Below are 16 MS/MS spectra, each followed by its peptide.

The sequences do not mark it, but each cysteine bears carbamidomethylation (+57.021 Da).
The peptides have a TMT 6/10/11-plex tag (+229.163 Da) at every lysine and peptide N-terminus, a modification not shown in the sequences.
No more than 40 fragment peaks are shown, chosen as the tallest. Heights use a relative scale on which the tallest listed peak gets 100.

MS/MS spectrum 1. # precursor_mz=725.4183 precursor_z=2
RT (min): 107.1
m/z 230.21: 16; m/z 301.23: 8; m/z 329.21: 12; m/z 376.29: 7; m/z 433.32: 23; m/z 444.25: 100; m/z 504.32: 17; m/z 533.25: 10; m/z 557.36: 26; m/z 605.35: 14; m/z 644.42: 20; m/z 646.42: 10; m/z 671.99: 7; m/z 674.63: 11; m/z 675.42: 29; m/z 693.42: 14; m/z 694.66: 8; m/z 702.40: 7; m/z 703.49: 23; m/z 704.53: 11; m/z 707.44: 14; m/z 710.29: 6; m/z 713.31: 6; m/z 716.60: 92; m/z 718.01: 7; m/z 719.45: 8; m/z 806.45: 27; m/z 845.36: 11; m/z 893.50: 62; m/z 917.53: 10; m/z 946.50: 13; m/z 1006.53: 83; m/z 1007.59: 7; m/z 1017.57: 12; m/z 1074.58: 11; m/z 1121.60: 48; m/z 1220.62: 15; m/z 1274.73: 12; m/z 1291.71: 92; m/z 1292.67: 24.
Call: VDISSNTAGK
Confidence: near certain
Elemental formula: C56[13C]8H110N14[15N]2O21
Bond coverage: 9 of 9
Measured neutral mass: 1448.822 Da
Marked peaks: 444.25: b2 | 716.60: precursor-H2O(2+) | 1006.53: y8 | 893.50: y7 | 1121.60: y9 | 806.45: y6 | 557.36: b3 | 433.32: y2 | 644.42: b4 | 504.32: y3 | 605.35: y4 | 946.50: b7 | 1017.57: b8 | 329.21: b1 | 845.36: b6 | 1074.58: b9 | 301.23: a1 | 719.45: y5 | 376.29: y1 | 1007.59: y8 M+1 | 702.40: y5-NH3 | 713.31: b5-H2O

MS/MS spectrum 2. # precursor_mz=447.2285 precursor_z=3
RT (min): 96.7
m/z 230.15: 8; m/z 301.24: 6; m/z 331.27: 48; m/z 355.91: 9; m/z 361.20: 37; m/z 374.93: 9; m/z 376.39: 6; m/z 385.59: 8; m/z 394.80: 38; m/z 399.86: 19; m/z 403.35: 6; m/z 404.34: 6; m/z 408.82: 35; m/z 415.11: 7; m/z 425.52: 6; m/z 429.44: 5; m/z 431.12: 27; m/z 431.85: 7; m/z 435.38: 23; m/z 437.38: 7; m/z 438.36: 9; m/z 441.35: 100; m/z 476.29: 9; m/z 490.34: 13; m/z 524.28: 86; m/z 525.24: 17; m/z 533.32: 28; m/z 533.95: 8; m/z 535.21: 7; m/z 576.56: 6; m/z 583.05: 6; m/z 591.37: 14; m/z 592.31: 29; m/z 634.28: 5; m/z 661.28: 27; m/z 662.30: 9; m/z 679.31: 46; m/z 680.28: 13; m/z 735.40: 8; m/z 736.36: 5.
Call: AFSGSHYWR
Confidence: near certain
Elemental formula: C60[13C]4H87N16[15N]O15
Bond coverage: 6 of 8
Measured neutral mass: 1338.664 Da
Marked peaks: 441.35: precursor-H2O(3+) | 524.28: y3 | 331.27: y4(2+) | 679.31: b5 | 361.20: y2 | 408.82: b6(2+) | 592.31: b4 | 661.28: y4 | 399.86: b6-H2O(2+) | 525.24: y3 M+1 | 490.34: b7(2+) | 680.28: b5 M+1 | 374.93: y5(2+) | 662.30: y4 M+1 | 535.21: b3 | 403.35: y6(2+) | 301.24: b1

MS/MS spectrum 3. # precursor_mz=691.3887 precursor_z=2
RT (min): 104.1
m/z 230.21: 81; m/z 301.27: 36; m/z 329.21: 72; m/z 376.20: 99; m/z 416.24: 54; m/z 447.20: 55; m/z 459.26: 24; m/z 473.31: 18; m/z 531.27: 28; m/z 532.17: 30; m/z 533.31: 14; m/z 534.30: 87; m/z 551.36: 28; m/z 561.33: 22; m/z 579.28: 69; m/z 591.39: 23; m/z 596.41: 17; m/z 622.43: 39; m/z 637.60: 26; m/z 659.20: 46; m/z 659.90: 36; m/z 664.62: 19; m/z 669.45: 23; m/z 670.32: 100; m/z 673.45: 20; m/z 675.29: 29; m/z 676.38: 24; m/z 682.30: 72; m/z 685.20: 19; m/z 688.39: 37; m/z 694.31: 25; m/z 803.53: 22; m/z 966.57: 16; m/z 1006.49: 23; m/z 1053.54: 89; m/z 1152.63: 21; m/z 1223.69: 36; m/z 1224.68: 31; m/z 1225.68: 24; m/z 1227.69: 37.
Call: VSYDPGSAK
Confidence: near certain
Elemental formula: C56[13C]8H102N12[15N]2O19
Bond coverage: 8 of 8
Measured neutral mass: 1380.763 Da
Marked peaks: 376.20: y1 | 1053.54: y8 | 534.30: y3 | 329.21: b1 | 682.30: precursor-H2O(2+) | 579.28: b3 | 447.20: y2 | 416.24: b2 | 688.39: y5 | 301.27: a1 | 551.36: a3 | 694.31: b4 | 1006.49: b8 | 591.39: y4 | 803.53: y6 | 561.33: b3-H2O | 966.57: y7

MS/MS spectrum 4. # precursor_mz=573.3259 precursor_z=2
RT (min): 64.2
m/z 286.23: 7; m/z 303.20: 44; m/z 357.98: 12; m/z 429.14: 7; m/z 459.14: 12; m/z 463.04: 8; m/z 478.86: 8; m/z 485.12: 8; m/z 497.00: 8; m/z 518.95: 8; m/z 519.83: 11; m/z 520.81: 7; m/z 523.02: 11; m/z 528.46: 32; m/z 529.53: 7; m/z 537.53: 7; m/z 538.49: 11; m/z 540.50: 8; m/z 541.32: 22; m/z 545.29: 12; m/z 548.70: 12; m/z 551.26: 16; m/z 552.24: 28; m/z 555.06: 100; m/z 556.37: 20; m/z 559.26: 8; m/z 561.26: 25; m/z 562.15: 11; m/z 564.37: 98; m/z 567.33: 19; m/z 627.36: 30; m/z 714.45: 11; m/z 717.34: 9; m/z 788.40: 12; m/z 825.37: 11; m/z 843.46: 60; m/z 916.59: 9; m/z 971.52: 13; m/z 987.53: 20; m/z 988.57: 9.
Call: QAVVSEQR
Confidence: near certain
Elemental formula: C45[13C]4H85N14[15N]O16
Bond coverage: 7 of 7
Measured neutral mass: 1144.637 Da
Marked peaks: 564.37: precursor-H2O(2+) | 843.46: b6 | 303.20: y2 | 528.46: b3 | 627.36: b4 | 971.52: b7 | 788.40: y7 | 714.45: b5 | 825.37: b6-H2O | 717.34: y6 | 529.53: b3 M+1 | 286.23: y2-NH3 | 429.14: b2

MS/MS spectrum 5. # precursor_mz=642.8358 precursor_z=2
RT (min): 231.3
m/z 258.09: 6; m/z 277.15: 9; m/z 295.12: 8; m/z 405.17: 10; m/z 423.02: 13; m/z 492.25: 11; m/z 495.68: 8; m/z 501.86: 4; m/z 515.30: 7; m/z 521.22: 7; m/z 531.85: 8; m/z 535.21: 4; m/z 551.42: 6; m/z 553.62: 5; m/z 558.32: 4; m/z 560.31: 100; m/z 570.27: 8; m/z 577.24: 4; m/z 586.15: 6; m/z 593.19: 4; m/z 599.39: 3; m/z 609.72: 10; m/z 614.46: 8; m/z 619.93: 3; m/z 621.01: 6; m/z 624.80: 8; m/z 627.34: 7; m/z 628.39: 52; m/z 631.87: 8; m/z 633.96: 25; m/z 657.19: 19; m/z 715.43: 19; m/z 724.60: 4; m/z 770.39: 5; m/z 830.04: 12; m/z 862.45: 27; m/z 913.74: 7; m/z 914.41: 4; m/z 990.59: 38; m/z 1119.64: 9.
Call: DGLISFQEF
Confidence: near certain
Elemental formula: C57[13C]4H90N11[15N]O18
Bond coverage: 6 of 8
Measured neutral mass: 1283.657 Da
Marked peaks: 628.39: b4 | 990.59: b7 | 862.45: b6 | 633.96: precursor-H2O(2+) | 715.43: b5 | 657.19: y5 | 423.02: y3 | 405.17: y3-H2O | 1119.64: b8 | 277.15: y2-H2O | 295.12: y2 | 570.27: y4 | 515.30: b3 | 770.39: y6

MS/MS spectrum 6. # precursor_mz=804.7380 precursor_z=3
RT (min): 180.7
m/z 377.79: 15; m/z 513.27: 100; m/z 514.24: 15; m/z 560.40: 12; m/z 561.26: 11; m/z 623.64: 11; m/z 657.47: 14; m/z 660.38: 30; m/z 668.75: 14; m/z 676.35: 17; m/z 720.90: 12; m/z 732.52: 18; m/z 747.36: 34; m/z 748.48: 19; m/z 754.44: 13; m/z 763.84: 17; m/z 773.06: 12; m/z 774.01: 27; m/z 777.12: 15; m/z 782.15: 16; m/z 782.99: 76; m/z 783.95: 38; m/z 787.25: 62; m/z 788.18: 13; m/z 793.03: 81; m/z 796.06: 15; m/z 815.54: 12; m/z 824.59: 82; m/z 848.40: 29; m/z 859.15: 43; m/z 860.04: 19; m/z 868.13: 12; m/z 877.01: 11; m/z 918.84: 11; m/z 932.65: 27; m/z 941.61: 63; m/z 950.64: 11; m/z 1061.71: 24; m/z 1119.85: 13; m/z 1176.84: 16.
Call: ICGPPPPIDN(+0.98)GDTTSFPLQR
Confidence: very likely
Elemental formula: C103[13C]4H167N26[15N]O34S
Bond coverage: 10 of 19
Measured neutral mass: 2411.192 Da
Marked peaks: 513.27: y4 | 824.59: b14-H2O(2+) | 782.99: b13(2+) | 941.61: b16-H2O(2+) | 747.36: y6 | 660.38: y5 | 848.40: y7 | 774.01: b13-H2O(2+) | 1061.71: b8 | 748.48: y6 M+1 | 732.52: b12(2+) | 676.35: y12(2+) | 514.24: y4 M+1 | 657.47: b4 | 754.44: b5 | 1119.85: b19(2+) | 868.13: b15-H2O(2+) | 560.40: b3 | 950.64: b16(2+) | 877.01: b15(2+)

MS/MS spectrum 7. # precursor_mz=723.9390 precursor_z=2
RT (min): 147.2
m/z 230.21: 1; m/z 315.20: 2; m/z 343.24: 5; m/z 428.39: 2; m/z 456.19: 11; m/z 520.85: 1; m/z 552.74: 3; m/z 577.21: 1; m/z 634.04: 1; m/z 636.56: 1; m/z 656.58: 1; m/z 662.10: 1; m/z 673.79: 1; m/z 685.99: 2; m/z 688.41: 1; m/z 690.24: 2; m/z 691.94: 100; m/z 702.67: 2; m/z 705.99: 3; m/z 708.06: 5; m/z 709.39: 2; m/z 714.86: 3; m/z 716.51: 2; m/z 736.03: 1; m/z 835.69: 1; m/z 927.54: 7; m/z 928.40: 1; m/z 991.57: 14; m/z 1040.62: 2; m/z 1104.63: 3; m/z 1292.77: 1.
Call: LLPGM(+15.99)LGSGK
Confidence: very likely
Elemental formula: C59[13C]8H117N13[15N]2O17S
Bond coverage: 3 of 9
Measured neutral mass: 1445.863 Da
Marked peaks: 991.57: y8 | 456.19: b2 | 927.54: b7 | 343.24: b1 | 714.86: precursor-H2O(2+) | 1104.63: y9 | 552.74: y9(2+) | 315.20: a1 | 928.40: b7 M+1

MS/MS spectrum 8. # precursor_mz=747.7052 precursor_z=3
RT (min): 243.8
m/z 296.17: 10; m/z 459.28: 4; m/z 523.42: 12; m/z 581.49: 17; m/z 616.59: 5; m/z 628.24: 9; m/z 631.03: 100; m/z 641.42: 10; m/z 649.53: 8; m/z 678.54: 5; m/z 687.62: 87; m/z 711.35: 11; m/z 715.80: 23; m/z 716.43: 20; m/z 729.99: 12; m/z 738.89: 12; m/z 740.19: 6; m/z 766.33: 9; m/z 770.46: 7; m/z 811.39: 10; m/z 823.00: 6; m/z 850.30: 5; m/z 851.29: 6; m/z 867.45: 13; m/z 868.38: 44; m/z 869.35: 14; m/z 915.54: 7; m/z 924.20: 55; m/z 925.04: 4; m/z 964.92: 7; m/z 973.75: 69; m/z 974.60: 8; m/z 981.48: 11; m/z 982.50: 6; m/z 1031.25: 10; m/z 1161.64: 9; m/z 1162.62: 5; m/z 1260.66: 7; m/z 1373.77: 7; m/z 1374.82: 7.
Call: QALVEFEDVLGACNAVNY
Confidence: very likely
Elemental formula: C96[13C]4H154N23[15N]O32S
Bond coverage: 10 of 17
Measured neutral mass: 2240.094 Da
Marked peaks: 631.03: b9(2+) | 687.62: b10(2+) | 973.75: b16(2+) | 924.20: b15(2+) | 868.38: y8 | 715.80: b11(2+) | 581.49: b8(2+) | 869.35: y8 M+1 | 981.48: y9 | 811.39: y7 | 641.42: b4 | 296.17: y2 | 1161.64: b8 | 1260.66: b9 | 1373.77: b10 | 770.46: b5 | 1374.82: b10 M+1 | 982.50: y9 M+1 | 851.29: y8-NH3 | 740.19: y6 | 1162.62: b8 M+1 | 850.30: y8-H2O | 678.54: b10-H2O(2+) | 459.28: b6(2+)

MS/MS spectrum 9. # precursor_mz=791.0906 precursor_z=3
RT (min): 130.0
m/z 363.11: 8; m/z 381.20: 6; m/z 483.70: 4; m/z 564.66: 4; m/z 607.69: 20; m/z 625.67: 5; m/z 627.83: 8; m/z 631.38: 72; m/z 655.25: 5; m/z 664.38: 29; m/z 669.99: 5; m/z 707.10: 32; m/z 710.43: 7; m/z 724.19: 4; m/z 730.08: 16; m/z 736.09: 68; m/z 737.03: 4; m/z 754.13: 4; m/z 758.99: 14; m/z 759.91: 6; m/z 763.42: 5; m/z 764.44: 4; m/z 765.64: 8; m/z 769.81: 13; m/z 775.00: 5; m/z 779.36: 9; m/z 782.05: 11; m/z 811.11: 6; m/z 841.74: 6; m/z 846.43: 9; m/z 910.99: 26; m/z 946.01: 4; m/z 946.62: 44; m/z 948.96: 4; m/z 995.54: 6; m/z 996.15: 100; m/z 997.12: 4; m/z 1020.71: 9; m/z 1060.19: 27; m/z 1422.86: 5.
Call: KHLEPENLSNAEAVQSF
Confidence: near certain
Elemental formula: C99[13C]8H169N25[15N]2O33
Bond coverage: 9 of 16
Measured neutral mass: 2370.250 Da
Marked peaks: 996.15: b14(2+) | 631.38: b13(3+) | 736.09: b16(3+) | 946.62: b13(2+) | 707.10: b15(3+) | 664.38: b14(3+) | 1060.19: b15(2+) | 910.99: b12(2+) | 607.69: b12(3+) | 758.99: y14-H2O(2+) | 846.43: b11(2+) | 710.43: b8(2+) | 381.20: y3 | 811.11: b10(2+) | 754.13: b9(2+)

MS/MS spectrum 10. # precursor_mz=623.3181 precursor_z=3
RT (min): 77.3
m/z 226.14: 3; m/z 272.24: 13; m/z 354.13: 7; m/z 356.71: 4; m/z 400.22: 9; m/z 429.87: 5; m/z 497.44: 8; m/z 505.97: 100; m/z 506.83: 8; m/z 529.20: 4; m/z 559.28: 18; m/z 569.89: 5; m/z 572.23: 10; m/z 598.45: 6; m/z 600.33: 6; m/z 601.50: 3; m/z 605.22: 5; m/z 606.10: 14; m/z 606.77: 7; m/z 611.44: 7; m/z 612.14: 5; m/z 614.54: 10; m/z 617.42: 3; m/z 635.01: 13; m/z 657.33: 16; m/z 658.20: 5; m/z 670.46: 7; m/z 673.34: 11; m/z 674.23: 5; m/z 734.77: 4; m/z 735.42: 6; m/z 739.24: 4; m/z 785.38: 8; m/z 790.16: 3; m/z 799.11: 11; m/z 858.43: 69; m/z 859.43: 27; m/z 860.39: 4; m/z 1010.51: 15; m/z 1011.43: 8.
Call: ENVTGQPQQGAEQPR
Confidence: near certain
Elemental formula: C74[13C]4H127N24[15N]O28
Bond coverage: 10 of 14
Measured neutral mass: 1866.932 Da
Marked peaks: 505.97: y9(2+) | 858.43: b6 | 859.43: b6 M+1 | 657.33: y6 | 1010.51: y9 | 606.10: b9(2+) | 272.24: y2 | 635.01: b10(2+) | 799.11: b13(2+) | 673.34: b4 | 572.23: b3 | 400.22: y3 | 1011.43: y9 M+1 | 785.38: y7 | 670.46: b11(2+) | 600.33: y5 | 598.45: y11(2+) | 569.89: y10(2+) | 658.20: y6 M+1 | 674.23: b4 M+1 | 734.77: b12(2+) | 529.20: y4

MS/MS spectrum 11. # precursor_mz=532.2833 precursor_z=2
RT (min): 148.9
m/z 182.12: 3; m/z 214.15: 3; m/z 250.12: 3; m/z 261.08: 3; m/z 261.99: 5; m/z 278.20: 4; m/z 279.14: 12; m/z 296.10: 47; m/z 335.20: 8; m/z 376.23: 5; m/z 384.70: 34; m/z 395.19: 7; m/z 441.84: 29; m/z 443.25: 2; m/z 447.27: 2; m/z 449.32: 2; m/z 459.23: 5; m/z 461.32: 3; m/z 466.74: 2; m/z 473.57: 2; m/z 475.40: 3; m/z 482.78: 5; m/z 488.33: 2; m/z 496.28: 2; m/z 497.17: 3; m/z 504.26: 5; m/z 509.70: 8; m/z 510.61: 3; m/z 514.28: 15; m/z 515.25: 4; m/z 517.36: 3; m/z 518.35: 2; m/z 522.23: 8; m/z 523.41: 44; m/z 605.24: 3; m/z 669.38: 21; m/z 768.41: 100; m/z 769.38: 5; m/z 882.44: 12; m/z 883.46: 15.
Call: DNPLVNY
Confidence: very likely
Elemental formula: C45[13C]4H75N10[15N]O15
Bond coverage: 4 of 6
Measured neutral mass: 1062.552 Da
Marked peaks: 768.41: b5 | 296.10: y2 | 523.41: precursor-H2O(2+) | 669.38: b4 | 882.44: b6 | 279.14: y2-NH3 | 395.19: y3 | 769.38: b5 M+1 | 459.23: b2 | 278.20: y2-H2O | 182.12: y1 | 605.24: y5

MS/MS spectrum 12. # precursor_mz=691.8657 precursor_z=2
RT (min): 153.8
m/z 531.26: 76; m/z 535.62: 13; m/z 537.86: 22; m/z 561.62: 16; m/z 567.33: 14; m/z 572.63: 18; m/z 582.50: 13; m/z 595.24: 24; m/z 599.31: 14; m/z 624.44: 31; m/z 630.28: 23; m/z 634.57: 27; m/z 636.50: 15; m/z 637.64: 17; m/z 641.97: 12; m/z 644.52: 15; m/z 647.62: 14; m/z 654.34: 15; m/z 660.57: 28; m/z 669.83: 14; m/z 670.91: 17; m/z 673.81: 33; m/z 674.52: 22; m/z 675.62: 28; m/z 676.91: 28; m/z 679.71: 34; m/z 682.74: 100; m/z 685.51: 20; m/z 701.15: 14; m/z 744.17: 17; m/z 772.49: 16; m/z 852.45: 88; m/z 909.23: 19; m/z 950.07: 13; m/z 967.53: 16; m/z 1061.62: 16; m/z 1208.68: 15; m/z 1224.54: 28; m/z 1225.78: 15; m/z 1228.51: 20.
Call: GEDVAFGGVFR
Confidence: near certain
Elemental formula: C60[13C]4H96N15[15N]O18
Bond coverage: 5 of 10
Measured neutral mass: 1381.717 Da
Marked peaks: 682.74: precursor-H2O(2+) | 852.45: y8 | 531.26: b3 | 630.28: b4 | 1061.62: b9 | 967.53: y9 | 1208.68: b10

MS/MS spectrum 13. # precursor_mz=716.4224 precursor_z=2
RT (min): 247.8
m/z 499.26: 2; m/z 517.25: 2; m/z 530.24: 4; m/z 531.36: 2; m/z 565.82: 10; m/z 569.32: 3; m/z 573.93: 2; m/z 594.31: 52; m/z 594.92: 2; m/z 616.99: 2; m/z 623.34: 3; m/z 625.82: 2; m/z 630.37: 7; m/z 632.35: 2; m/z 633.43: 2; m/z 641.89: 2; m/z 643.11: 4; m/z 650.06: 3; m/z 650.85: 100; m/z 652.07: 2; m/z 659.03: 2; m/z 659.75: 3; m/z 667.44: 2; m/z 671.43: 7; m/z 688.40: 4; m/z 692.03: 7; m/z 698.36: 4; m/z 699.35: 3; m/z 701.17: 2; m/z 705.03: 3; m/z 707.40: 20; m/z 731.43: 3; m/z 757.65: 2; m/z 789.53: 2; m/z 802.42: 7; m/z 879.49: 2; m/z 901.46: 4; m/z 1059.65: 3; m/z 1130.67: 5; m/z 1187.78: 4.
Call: MGVITASGLAGLL
Confidence: very likely
Elemental formula: C61[13C]4H115N14[15N]O18S
Bond coverage: 5 of 12
Measured neutral mass: 1430.830 Da
Marked peaks: 707.40: precursor-H2O(2+) | 1130.67: b10 | 1187.78: b11 | 1059.65: b9 | 731.43: b5 | 517.25: b3 | 499.26: b3-H2O

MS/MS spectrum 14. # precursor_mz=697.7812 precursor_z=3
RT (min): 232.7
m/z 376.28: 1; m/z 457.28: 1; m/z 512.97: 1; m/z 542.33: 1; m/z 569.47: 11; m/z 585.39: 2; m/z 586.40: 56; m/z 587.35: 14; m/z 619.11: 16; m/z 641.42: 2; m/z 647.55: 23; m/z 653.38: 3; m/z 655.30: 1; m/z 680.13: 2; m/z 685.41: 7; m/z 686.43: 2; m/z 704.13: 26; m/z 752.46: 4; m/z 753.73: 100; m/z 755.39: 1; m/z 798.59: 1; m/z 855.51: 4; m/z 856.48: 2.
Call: NLPVVGSQLVGLVPLK
Confidence: near certain
Elemental formula: C92[13C]8H173N21[15N]2O24
Bond coverage: 8 of 15
Measured neutral mass: 2090.322 Da
Marked peaks: 753.73: b13(2+) | 586.40: y3 | 704.13: b12(2+) | 647.55: b11(2+) | 619.11: b10(2+) | 587.35: y3 M+1 | 569.47: b9(2+) | 685.41: y4 | 855.51: y6 | 752.46: b5 | 653.38: b4 | 686.43: y4 M+1 | 856.48: y6 M+1 | 457.28: b2

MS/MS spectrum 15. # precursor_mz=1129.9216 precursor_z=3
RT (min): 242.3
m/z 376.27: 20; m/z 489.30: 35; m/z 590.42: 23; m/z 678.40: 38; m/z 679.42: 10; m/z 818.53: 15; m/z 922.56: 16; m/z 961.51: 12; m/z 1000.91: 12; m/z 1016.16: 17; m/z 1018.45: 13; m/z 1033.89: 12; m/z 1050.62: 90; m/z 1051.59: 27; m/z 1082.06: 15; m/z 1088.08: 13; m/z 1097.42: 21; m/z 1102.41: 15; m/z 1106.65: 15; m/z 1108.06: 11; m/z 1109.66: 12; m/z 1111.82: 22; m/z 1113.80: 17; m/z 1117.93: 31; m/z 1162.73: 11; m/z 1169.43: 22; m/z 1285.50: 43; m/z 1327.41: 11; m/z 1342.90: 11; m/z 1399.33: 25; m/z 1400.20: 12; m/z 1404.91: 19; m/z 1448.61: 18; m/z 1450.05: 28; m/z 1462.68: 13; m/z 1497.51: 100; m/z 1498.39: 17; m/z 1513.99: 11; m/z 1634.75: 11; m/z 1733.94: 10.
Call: ETAFPFQPGSITEVCITFDQADLTIK at M+1
Confidence: very likely
Elemental formula: C148[13C]8H242N32[15N]2O47S
Bond coverage: 10 of 25
Measured neutral mass: 3386.743 Da (M+1 peak)
Marked peaks: 1497.51: b25-H2O(2+) | 1050.62: b7 | 1285.50: b21(2+) | 678.40: b4 | 489.30: y2 | 1450.05: b24(2+) | 1051.59: b7 M+1 | 1399.33: b23(2+) | 590.42: y3 | 1169.43: y19(2+) | 1111.82: y18-H2O(2+) | 376.27: y1 | 922.56: b6 | 818.53: y5 | 1634.75: b13 | 1342.90: b22(2+) | 679.42: b4 M+1 | 1733.94: b14

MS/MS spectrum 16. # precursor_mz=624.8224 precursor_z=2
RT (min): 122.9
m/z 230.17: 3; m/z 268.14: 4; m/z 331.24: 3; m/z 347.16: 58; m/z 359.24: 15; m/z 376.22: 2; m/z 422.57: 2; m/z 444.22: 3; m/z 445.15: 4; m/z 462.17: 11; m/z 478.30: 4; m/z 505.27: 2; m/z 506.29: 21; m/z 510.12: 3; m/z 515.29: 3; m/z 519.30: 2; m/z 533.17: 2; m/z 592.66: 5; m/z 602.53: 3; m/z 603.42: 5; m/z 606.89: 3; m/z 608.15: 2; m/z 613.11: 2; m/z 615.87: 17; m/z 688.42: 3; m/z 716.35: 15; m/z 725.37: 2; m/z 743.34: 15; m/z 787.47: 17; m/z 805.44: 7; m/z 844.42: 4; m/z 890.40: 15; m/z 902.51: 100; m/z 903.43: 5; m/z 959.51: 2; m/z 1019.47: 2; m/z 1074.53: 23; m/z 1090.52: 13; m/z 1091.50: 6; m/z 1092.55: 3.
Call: EFPIAN(+0.98)GDR
Confidence: near certain
Elemental formula: C52[13C]4H86N13[15N]O18
Bond coverage: 8 of 8
Measured neutral mass: 1247.630 Da
Marked peaks: 902.51: b6 | 347.16: y3 | 1074.53: b8 | 506.29: b2 | 787.47: b5 | 615.87: precursor-H2O(2+) | 716.35: b4 | 743.34: y7 | 359.24: b1 | 890.40: y8 | 462.17: y4 | 603.42: b3 | 903.43: b6 M+1 | 445.15: y4-NH3 | 478.30: a2 | 515.29: y5-H2O | 444.22: y4-H2O | 331.24: a1 | 688.42: a4 | 533.17: y5 | 725.37: y7-H2O | 959.51: b7

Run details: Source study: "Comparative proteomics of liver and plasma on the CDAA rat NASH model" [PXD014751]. The sample analysed here came from Rattus norvegicus. Sample details: strain: Han Wistar (RjHan:WI); time: 12 weeks on diet; diet: CDAA and CSAA animals mixed in one TMT plex. Proteins were cut into peptides with trypsin. Precursors were fragmented using CID; instrument: Orbitrap Fusion Lumos. Fragment masses are of low resolution, good to about 0.5 m/z.